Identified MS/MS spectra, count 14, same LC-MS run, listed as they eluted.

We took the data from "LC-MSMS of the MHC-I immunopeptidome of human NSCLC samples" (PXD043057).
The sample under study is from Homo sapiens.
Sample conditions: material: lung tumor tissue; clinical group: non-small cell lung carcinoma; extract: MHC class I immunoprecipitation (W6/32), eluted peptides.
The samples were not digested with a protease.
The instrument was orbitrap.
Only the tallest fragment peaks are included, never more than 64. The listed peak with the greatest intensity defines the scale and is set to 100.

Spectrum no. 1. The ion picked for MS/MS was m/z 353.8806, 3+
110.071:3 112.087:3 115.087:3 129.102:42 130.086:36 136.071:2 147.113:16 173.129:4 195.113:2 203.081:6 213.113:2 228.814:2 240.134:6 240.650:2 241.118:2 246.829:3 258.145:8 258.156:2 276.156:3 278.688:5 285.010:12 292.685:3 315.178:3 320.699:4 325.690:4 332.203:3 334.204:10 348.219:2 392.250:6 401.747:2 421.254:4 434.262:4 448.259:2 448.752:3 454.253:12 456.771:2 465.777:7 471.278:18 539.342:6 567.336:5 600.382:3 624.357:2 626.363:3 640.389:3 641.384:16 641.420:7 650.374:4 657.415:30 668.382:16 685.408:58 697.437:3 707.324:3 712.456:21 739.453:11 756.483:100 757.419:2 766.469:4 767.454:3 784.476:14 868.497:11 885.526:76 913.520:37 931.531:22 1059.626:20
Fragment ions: 147.113 y1 +K | 276.156 y2 +E | 401.747 y7²⁺ | 258.156 b2 +RT | 315.178 b3 +G | 471.278 b4 +R | 292.685 b5²⁺ +I | 685.408 b6 +T | 784.476 b7 +V | 913.520 b8 +E | 129.102 y1-H2O | 130.086 y1-NH3 | 258.145 y2-H2O | 454.253 b4-NH3 | 567.336 b5-NH3 | 668.382 b6-NH3 | 334.204 b6-H2O²⁺ | 766.469 b7-H2O | 767.454 b7-NH3 | 448.259 b8-H2O²⁺ | 448.752 b8-NH3²⁺ | 657.415 a6 | 756.483 a7 | 885.526 a8 | 1059.626 precursor | 112.087 immonium R-NH3
Leading candidate: RTGRITVEK, 0.99
Protein match: Plectin (PLEC, Q15149)
Location: 3083-3091
Protein's organism: Homo sapiens

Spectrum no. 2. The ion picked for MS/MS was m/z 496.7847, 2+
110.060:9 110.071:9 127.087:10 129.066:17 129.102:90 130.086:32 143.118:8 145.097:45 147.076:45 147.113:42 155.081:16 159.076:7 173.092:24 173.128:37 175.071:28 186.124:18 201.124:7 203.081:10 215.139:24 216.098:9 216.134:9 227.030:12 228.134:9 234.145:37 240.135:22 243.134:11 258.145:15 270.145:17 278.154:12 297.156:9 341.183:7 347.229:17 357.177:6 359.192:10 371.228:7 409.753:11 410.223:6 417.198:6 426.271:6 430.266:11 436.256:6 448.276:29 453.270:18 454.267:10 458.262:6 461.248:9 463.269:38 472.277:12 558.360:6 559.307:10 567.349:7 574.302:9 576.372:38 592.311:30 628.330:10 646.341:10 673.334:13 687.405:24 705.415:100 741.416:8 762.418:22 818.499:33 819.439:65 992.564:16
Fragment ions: 147.113 y1 +K | 234.145 y2 +S | 347.229 y3 +I | 448.276 y4 +T | 576.372 y5 +K | 705.415 y6 +E | 818.499 y7 +I | 409.753 y7²⁺ | 453.270 y8²⁺ +S | 175.071 b2 +SS | 417.198 b4 +IE | 646.341 b6 +KT | 129.102 y1-H2O | 130.086 y1-NH3 | 216.134 y2-H2O | 430.266 y4-H2O | 558.360 y5-H2O | 687.405 y6-H2O | 270.145 b3-H2O | 628.330 b6-H2O | 741.416 b7-H2O | 147.076 a2 | 992.564 precursor | 173.128 int SI-CO | 201.124 int SI | 215.139 int TI | 240.135 int EK-H2O | 243.134 int IE | 258.145 int EK | 341.183 int EKT-H2O | 359.192 int EKT | 371.228 int IEK | 458.262 int SIEK | 472.277 int IEKT
Leading candidate: SSIEKTISK, 0.99
Protein match: Immunoglobulin heavy constant gamma 4 (IGHG4, P01861)
Location: 210-218
Protein's organism: Homo sapiens
Looks chimeric with: ATGGLEGKMK (2+, m/z 496.27): 173.092 b2 | 278.154 y2 | 463.269 y4 | 592.311 y5 | 762.418 y7 | 819.439 y8

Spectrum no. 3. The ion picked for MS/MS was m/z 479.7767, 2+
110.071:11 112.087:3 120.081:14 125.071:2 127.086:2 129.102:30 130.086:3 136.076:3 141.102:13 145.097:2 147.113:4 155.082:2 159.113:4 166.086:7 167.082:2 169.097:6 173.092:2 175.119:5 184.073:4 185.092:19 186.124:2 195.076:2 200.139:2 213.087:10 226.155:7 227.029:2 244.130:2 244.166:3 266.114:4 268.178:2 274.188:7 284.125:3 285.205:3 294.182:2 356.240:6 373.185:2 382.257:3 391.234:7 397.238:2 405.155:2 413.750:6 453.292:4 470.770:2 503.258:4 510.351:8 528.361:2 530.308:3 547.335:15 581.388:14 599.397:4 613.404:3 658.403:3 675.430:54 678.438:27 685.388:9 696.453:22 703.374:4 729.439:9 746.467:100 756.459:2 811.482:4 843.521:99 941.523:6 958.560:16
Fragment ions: 166.086 y1 +F | 294.182 y2 +K | 391.234 y3 +P | 547.335 y4 +R | 675.430 y5 +K | 746.467 y6 +A | 843.521 y7 +P | 213.087 b2 +DP | 284.125 b3 +A | 397.238 b7²⁺ | 530.308 y4-NH3 | 658.403 y5-NH3 | 729.439 y6-NH3 | 413.750 y7-NH3²⁺ | 195.076 b2-H2O | 266.114 b3-H2O | 185.092 a2 | 470.770 precursor-H2O²⁺ | 141.102 int PA-CO | 169.097 int PA | 200.139 int AK | 226.155 int PK | 285.205 int KR | 356.240 int AKR | 382.257 int KRP | 453.292 int PAKR | 510.351 int KRPK | 678.438 int PAKRPK | 112.087 immonium R-NH3 | 120.081 immonium F
Leading candidate: DPAKRPKF, 0.99
Protein match: Scaffold protein ILK (ILK, Q13418)
Location: 432-439
Protein's organism: Homo sapiens

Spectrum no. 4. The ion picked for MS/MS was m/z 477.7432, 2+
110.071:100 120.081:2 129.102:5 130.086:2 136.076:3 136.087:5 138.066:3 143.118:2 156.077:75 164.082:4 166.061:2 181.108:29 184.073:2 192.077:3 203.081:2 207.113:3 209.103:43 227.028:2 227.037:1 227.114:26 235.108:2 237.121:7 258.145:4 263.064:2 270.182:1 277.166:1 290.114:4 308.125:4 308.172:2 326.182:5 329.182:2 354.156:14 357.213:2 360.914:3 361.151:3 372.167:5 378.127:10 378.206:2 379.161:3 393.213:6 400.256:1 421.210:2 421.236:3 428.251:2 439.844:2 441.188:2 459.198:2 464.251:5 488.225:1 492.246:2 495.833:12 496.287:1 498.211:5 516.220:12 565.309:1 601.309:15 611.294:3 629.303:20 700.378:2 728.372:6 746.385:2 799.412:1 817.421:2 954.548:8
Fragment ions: 156.077 y1 +H | 227.114 y2 +A | 326.182 y3 +V | 496.287 y5 +GI | 746.385 y7 +YS | 817.421 y8 +A | 209.103 b2 +HA | 372.167 b3 +Y | 459.198 b4 +S | 516.220 b5 +G | 629.303 b6 +I | 728.372 b7 +V | 799.412 b8 +A | 138.066 y1-H2O | 308.172 y3-H2O | 565.309 y6-H2O | 354.156 b3-H2O | 441.188 b4-H2O | 498.211 b5-H2O | 611.294 b6-H2O | 181.108 a2 | 488.225 a5 | 601.309 a6 | 700.378 a7 | 207.113 int AY-CO | 235.108 int AY | 258.145 int SGI | 270.182 int GIV | 290.114 int YSG-H2O | 308.125 int YSG | 357.213 int SGIV | 379.161 int AYSG | 421.210 int YSGI | 110.071 immonium H | 136.076 immonium Y
Leading candidate: HAYSGIVAH, 0.99
Protein match: C-X-C motif chemokine 16 (CXCL16, Q9H2A7)
Location: 104-112
Protein's organism: Homo sapiens

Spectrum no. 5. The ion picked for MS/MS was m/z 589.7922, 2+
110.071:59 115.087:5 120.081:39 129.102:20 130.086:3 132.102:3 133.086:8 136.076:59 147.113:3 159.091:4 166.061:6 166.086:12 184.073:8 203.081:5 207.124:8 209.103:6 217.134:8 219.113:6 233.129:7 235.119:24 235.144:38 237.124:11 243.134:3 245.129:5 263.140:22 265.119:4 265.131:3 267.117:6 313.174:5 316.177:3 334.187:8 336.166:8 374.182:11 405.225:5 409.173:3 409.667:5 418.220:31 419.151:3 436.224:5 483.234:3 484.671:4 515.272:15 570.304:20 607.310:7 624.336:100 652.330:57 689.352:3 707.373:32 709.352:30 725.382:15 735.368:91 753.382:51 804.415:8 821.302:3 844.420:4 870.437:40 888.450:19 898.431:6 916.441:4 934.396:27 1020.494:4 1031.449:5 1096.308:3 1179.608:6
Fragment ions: 132.102 y1 +I | 263.140 y2 +M | 418.220 b3 +RFN | 515.272 b4 +P | 652.330 b5 +H | 753.382 b6 +T | 916.441 b7 +Y | 735.368 b6-H2O | 898.431 b7-H2O | 624.336 a5 | 725.382 a6 | 888.450 a7 | 207.124 int PH-CO | 235.119 int PH | 237.124 int TY-CO | 265.119 int TY | 336.166 int PHT | 110.071 immonium H | 120.081 immonium F | 136.076 immonium Y
Leading candidate: RFNPHTYMI, 0.99
Protein match: DDB1- and CUL4-associated factor 5 (DCAF5, Q96JK2)
Location: 340-348
Protein's organism: Homo sapiens

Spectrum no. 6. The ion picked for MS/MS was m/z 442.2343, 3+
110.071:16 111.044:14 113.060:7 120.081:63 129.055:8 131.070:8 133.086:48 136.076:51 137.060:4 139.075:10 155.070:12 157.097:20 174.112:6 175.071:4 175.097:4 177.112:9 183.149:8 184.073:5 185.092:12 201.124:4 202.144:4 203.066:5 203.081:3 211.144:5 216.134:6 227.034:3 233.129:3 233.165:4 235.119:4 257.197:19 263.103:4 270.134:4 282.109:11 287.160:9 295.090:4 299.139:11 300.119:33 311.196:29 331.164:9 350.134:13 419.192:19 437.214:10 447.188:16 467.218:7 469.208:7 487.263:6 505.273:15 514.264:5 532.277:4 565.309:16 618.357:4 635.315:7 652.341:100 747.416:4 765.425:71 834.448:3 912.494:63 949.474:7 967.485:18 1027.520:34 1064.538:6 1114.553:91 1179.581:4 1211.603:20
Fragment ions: 437.214 y3 +RDF | 565.309 y4 +K | 652.341 y5 +S | 765.425 y6 +I | 912.494 y7 +F | 1027.520 y8 +D | 514.264 y8²⁺ | 1114.553 y9 +S | 1211.603 y10 +P | 211.144 b2 +IP | 263.103 y2-H2O | 635.315 y5-NH3 | 747.416 y6-H2O | 183.149 a2 | 157.097 int PS-CO | 175.071 int SD-CO | 185.092 int PS | 201.124 int IS | 203.066 int SD | 216.134 int SK | 282.109 int PSD-H2O | 300.119 int PSD | 350.134 int SDF | 447.188 int PSDF | 487.263 int SKRD | 120.081 immonium F
Leading candidate: IPSDFISKRDF, 0.99
Protein match: O(6)-methylguanine-induced apoptosis 2 (STPG1, Q5TH74)
Location: 116-126
Protein's organism: Homo sapiens

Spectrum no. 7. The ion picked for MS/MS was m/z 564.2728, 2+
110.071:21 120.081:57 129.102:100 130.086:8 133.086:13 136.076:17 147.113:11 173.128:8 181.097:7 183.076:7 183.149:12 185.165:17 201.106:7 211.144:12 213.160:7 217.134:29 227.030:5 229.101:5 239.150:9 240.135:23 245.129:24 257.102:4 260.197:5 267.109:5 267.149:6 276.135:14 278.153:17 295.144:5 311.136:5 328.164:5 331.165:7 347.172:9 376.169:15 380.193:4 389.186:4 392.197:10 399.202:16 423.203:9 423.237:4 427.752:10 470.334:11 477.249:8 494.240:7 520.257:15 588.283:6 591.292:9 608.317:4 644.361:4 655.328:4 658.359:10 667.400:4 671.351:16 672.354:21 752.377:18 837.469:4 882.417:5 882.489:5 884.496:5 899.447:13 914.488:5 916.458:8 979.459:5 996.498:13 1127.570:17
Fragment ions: 278.153 y2 +KM | 477.249 y4 +AQ | 752.377 y6 +FQ | 899.447 y7 +F | 996.498 y8 +P | 229.101 b2 +MP | 376.169 b3 +F | 389.186 y3-NH3 | 588.283 y5-NH3 | 882.417 y7-NH3 | 201.106 a2 | 328.164 int QAQ | 347.172 int FQA | 392.197 int PFF | 423.203 int FFQ | 494.240 int FFQA | 520.257 int PFFQ | 591.292 int PFFQA | 120.081 immonium F
Leading candidate: MPFFQAQKM, 0.99
Protein match: Serine-rich coiled-coil domain-containing protein 2 (CCSER2, Q9H7U1)
Location: 641-649
Protein's organism: Homo sapiens

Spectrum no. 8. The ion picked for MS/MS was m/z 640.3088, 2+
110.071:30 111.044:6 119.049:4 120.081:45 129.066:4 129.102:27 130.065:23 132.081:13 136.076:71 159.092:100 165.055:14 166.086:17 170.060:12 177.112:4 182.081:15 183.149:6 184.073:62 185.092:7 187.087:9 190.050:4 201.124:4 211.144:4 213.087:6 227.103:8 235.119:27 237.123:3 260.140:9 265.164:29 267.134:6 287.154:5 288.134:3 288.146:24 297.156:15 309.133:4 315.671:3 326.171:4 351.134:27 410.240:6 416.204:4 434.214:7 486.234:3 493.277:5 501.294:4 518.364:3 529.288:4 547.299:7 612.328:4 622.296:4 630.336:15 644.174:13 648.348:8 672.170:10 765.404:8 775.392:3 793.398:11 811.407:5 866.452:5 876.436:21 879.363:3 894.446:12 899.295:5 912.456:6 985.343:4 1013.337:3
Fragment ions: 182.081 y1 +Y | 235.119 b2 +HP | 434.214 b4 +AQ | 547.299 b5 +L | 648.348 b6 +T | 811.407 b7 +Y | 912.456 b8 +T | 288.146 b3-H2O | 416.204 b4-H2O | 529.288 b5-H2O | 630.336 b6-H2O | 315.671 b6-H2O²⁺ | 793.398 b7-H2O | 894.446 b8-H2O | 260.140 int TW-CO | 288.134 int TW | 297.156 int PAQ | 410.240 int PAQL | 110.071 immonium H | 136.076 immonium Y | 159.092 immonium W
Leading candidate: HPAQLTYTWY, 0.99
Protein match: Sialoadhesin (SIGLEC1, Q9BZZ2)
Location: 1113-1122
Protein's organism: Homo sapiens

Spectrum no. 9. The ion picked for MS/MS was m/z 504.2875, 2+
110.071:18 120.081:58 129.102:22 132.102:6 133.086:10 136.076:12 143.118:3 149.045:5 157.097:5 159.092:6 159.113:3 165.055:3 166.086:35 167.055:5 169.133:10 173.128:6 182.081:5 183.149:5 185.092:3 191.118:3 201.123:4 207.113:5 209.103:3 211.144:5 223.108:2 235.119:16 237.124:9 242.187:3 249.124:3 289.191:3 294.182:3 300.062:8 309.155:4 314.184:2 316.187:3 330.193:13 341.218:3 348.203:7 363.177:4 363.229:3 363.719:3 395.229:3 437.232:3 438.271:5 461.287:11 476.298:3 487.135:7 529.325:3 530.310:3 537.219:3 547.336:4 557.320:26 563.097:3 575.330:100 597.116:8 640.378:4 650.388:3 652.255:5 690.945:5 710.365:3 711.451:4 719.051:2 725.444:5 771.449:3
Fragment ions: 166.086 y1 +F | 237.124 y2 +A | 235.119 b2 +HP | 348.203 b3 +L | 461.287 b4 +I | 575.330 b5 +N | 771.449 b7 +PV | 330.193 b3-H2O | 557.320 b5-H2O | 547.336 a5 | 183.149 int PL-CO | 211.144 int PL | 341.218 int LIN | 438.271 int PLIN | 110.071 immonium H | 120.081 immonium F
Leading candidate: HPLINPVAF, 0.99
Protein match: Ankyrin repeat and BTB/POZ domain-containing protein 1 (ABTB1, Q969K4)
Location: 158-166
Protein's organism: Homo sapiens

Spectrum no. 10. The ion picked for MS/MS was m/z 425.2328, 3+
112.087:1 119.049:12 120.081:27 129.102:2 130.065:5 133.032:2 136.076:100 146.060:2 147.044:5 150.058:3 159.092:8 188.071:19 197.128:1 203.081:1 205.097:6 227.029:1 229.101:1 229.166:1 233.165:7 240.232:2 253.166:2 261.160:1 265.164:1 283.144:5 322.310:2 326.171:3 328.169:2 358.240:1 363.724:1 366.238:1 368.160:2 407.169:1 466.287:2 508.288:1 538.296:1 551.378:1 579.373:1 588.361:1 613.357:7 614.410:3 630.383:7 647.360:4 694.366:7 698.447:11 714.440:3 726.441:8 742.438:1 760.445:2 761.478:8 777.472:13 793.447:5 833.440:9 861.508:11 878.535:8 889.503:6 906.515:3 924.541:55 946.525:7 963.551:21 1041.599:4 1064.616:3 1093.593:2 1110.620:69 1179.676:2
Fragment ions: 205.097 y1 +W | 368.160 y2 +Y | 694.366 y5 +GRL | 963.551 y7 +LR | 1110.620 y8 +F | 793.447 b6 | 833.440 y6-NH3 | 946.525 y7-NH3 | 1093.593 y8-NH3 | 889.503 b7-NH3 | 283.144 a2 | 233.165 int FL-CO | 261.160 int FL | 112.087 immonium R-NH3 | 120.081 immonium F | 136.076 immonium Y | 159.092 immonium W
Leading candidate: YFLRGRLYW, 0.99
Protein match: Stromelysin-3 (MMP11, P24347)
Location: 448-456
Protein's organism: Homo sapiens

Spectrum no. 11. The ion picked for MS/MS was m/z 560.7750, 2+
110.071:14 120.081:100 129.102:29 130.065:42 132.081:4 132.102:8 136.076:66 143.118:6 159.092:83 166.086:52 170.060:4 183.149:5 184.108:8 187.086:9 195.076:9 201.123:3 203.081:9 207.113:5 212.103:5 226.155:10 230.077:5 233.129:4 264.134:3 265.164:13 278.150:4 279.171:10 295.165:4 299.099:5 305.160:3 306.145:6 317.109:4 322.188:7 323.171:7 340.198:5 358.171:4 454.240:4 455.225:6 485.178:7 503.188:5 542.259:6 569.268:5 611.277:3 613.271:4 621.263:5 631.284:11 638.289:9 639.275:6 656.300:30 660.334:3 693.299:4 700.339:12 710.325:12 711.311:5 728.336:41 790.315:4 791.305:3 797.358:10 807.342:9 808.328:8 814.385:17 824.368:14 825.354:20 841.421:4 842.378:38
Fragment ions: 166.086 y1 +F | 279.171 y2 +I | 455.225 y7²⁺ | 212.103 b2 +NP | 340.198 b3 +K | 454.240 b4 +N | 569.268 b5 +D | 656.300 b6 +S | 842.378 b7 +W | 195.076 b2-NH3 | 322.188 b3-H2O | 323.171 b3-NH3 | 638.289 b6-H2O | 639.275 b6-NH3 | 824.368 b7-H2O | 825.354 b7-NH3 | 184.108 a2 | 814.385 a7 | 226.155 int PK | 230.077 int ND | 299.099 int NDS-H2O | 317.109 int NDS | 358.171 int KND | 503.188 int NDSW | 542.259 int PKNDS | 728.336 int PKNDSW | 120.081 immonium F | 159.092 immonium W
Leading candidate: NPKNDSWIF, 0.99
Protein match: Guanylate-binding protein 4 (GBP4, Q96PP9)
Location: 123-131
Protein's organism: Homo sapiens

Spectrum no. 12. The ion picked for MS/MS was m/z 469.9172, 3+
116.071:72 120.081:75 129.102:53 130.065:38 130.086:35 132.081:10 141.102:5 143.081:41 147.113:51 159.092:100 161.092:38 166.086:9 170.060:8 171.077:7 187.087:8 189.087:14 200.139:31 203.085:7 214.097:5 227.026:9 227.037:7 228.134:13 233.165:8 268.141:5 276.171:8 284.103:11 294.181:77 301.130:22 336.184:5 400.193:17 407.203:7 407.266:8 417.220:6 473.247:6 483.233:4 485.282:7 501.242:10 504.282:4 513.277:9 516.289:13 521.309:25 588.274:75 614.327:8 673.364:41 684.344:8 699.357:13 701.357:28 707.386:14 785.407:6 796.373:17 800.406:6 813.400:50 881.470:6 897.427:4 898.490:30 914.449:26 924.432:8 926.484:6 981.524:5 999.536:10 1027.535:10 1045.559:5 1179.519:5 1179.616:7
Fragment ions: 147.113 y1 +K | 294.181 y2 +F | 407.266 y3 +I | 521.309 y4 +N | 707.386 y5 +W | 189.087 b2 +ST | 473.247 b4 +QR | 588.274 b5 +D | 701.357 b6 +L | 501.242 b8²⁺ +WN | 129.102 y1-H2O | 130.086 y1-NH3 | 276.171 y2-H2O | 504.282 y4-NH3 | 171.077 b2-H2O | 161.092 a2 | 673.364 a6 | 200.139 int NI-CO | 228.134 int NI | 301.130 int WN | 400.193 int QRD | 513.277 int QRDL | 120.081 immonium F | 159.092 immonium W
Leading candidate: STQRDLWNIFK, 0.99
Protein match: L-selectin (SELL, P14151)
Location: 9-19
Protein's organism: Homo sapiens

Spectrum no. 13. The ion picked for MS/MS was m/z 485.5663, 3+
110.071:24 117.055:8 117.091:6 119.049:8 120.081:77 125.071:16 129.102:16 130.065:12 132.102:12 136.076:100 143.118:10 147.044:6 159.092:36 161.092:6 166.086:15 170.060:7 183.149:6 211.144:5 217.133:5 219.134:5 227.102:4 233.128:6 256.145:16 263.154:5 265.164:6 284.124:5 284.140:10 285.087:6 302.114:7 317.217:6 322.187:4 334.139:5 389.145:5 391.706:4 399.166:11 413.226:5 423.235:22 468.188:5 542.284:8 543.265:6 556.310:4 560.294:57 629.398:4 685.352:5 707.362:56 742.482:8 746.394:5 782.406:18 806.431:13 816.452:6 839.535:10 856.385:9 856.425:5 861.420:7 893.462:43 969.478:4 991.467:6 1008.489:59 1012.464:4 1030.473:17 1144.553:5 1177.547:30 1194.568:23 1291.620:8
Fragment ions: 166.086 y1 +F | 322.187 y2 +R | 423.235 y3 +T | 560.294 y4 +H | 707.362 y5 +F | 806.431 y6 +V | 893.462 y7 +S | 1008.489 y8 +D | 1194.568 y9 +W | 1291.620 y10 +P | 542.284 y4-H2O | 543.265 y4-NH3 | 991.467 y8-NH3 | 1177.547 y9-NH3 | 233.128 a2 | 256.145 int PW-CO | 284.140 int PW | 302.114 int WD | 389.145 int WDS | 399.166 int PWD | 110.071 immonium H | 120.081 immonium F | 136.076 immonium Y | 159.092 immonium W
Leading candidate: YPWDSVFHTRF, 0.99
Protein match: Flavin-containing monooxygenase 2 (FMO2, Q99518)
Location: 229-239
Protein's organism: Homo sapiens

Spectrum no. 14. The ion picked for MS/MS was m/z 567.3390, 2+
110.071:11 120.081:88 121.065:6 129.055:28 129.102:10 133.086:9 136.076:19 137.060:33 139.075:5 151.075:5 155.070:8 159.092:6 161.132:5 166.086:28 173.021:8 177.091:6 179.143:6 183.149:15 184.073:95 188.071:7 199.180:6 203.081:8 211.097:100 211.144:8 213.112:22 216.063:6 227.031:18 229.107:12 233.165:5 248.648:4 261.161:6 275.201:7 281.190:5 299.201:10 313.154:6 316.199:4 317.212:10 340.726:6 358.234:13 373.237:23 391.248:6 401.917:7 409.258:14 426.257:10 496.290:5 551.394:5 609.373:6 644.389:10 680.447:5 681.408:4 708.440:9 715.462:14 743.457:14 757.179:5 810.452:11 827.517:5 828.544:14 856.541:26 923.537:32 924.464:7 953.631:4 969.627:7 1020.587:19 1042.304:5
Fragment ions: 166.086 y1 +F | 313.154 y2 +F | 681.408 y5 +RLV | 810.452 y6 +E | 923.537 y7 +L | 1020.587 y8 +P | 211.144 b2 +LP | 609.373 b5 +LER | 183.149 a2 | 496.290 int PLER | 708.440 int PLERLV | 120.081 immonium F
Leading candidate: LPLERLVFF, 0.99
Protein match: Kelch-like protein 26 (KLHL26, Q53HC5)
Location: 204-212
Protein's organism: Homo sapiens